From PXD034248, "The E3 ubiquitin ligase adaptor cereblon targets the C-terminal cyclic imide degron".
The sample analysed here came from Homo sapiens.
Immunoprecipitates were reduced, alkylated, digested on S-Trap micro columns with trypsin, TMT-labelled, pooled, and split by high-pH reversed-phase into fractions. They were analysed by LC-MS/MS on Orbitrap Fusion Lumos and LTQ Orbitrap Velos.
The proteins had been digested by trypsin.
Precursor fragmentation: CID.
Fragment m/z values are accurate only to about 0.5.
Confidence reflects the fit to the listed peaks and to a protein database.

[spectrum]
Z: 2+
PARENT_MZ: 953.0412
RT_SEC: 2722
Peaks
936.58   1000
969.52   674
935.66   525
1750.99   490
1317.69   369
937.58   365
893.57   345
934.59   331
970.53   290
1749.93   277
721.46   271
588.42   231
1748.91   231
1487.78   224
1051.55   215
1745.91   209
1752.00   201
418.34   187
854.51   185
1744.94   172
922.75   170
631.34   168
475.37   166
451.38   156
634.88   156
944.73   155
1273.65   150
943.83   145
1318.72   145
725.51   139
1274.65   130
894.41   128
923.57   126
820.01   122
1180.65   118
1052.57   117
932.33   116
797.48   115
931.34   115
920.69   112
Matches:
- [TMTpro]-LGIHEDSQNRK[TMTpro], 0.99
Calculated mass: 1904.0725 Da
Share of listed intensity explained: 52%
Bond coverage: 8 of 10
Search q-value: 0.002
Organism: Homo sapiens
Stretches of unproven order: S7-Q8, N9-R10
Ion assignments: 451.38 y1, 721.46 y3, 936.58 y5, 1051.55 y6, 1180.65 y7, 1317.69 y8, 1487.78 y10, 418.34 b1, 475.37 b2, 588.42 b3, 725.51 b4, 854.51 b5, 969.52 b6, 943.83 precursor-H2O++, 937.58 y5 13C, 970.53 b6 13C, 1052.57 y6 13C, 1318.72 y8 13C